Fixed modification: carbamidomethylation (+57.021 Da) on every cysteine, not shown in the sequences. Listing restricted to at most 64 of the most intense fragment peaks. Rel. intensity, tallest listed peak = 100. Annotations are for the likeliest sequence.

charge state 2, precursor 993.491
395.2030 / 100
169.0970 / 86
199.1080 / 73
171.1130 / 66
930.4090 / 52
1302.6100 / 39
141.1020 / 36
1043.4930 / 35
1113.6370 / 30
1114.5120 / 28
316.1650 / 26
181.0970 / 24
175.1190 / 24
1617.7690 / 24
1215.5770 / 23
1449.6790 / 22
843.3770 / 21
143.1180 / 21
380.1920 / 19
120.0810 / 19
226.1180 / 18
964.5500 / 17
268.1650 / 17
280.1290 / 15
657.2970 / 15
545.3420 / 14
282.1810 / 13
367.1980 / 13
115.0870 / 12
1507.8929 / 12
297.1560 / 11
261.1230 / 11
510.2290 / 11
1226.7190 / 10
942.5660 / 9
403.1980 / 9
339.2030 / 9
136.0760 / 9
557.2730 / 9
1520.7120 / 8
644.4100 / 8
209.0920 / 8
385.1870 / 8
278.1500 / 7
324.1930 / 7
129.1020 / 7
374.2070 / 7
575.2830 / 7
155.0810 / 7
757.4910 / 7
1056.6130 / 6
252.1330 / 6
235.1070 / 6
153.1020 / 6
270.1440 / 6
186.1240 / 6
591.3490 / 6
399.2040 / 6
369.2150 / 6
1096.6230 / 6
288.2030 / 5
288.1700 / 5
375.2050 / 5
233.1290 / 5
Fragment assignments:
175.12 y1
395.20 y3
510.23 y4
657.30 y5
843.38 y6
930.41 y7
1043.49 y8
1215.58 y10
1302.61 y11
1449.68 y12
1520.71 y13
1617.77 y14
171.11 b2
268.17 b3
369.22 b4
153.10 b2-H2O
143.12 a2
141.10 int(PA-CO)
169.10 int(PA)
181.10 int(PT-H2O)
199.11 int(PT)
235.11 int(FS)
252.13 int(TPA-H2O)
270.14 int(TPA)
316.17 int(PAF)
367.20 int(PTPA)
403.20 int(PAFS)
575.28 int(PAFSTA)
120.08 Imm-F
136.08 Imm-Y
Peptide matches:
- GLPTPAFSTALSWFDGYR [0.99]
Mods: none
Elemental formula: C94H132N22O26
Calculated monoisotopic mass: 1984.9683 Da
Intensity explained: 70%
Cleavages seen: 14 of 17
Specificity: one end was not made by the enzyme

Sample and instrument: The sample material stems from Neurospora crassa. Conditions of this sample: strain: FGSC 2489; genotype: wild type; medium: Vogel's salts, pre-grown on 2% sucrose; treatment: glucomannodextrins; dose: 2 mM; time: 2 minute. For digestion, trypsin was used. Measurements were performed with Q Exactive as the instrument.